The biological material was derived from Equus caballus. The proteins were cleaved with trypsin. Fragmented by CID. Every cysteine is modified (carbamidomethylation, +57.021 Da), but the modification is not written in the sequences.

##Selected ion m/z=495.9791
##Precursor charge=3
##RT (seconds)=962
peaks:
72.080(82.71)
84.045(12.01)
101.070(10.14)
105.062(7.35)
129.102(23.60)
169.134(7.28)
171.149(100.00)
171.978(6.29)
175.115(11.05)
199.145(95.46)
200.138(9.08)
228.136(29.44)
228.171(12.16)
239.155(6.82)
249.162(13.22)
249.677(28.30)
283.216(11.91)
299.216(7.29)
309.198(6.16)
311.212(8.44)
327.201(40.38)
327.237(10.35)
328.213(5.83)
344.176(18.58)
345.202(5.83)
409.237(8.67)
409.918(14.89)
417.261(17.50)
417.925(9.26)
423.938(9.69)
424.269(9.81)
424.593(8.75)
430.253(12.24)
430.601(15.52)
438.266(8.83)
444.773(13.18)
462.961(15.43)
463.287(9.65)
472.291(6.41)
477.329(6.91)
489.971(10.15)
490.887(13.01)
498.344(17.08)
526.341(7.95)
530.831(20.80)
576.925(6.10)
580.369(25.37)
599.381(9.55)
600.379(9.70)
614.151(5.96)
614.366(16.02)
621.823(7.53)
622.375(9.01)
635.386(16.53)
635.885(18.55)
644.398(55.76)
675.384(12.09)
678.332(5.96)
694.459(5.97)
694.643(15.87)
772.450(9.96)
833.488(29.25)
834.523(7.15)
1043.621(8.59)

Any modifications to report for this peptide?
Modifications to report: none.

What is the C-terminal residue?
Arginine, symbol R.

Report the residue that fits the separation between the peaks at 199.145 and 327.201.
The separation is 128.056, consistent with glutamine (Q) at residue mass 128.059.

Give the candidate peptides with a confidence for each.
VVQVVKPHTPLIR (confidence 0.99)

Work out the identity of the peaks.
498.344 = y4 | 249.677 = y4^2 | 599.381 = y5 | 833.488 = y7 | 417.261 = y7^2 | 530.831 = y9^2 | 580.369 = y10^2 | 644.398 = y11^2 | 199.145 = b2 | 327.201 = b3 | 472.291 = y8-18^2 | 1043.621 = y9-17 | 635.386 = y11-18^2 | 635.885 = y11-17^2 | 309.198 = b3-18 | 409.237 = b4-17 | 171.149 = a2 | 489.971 = p-18^3 | 200.138 = VQ-28 internal | 228.136 = VQ internal | 228.171 = VK internal | 327.237 = VVK internal | 72.080 = Imm-V | 84.045 = Imm-Q-17 | 101.070 = Imm-Q

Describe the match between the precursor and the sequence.
With a calculated m/z of 495.9803, the error comes to -2.5 ppm.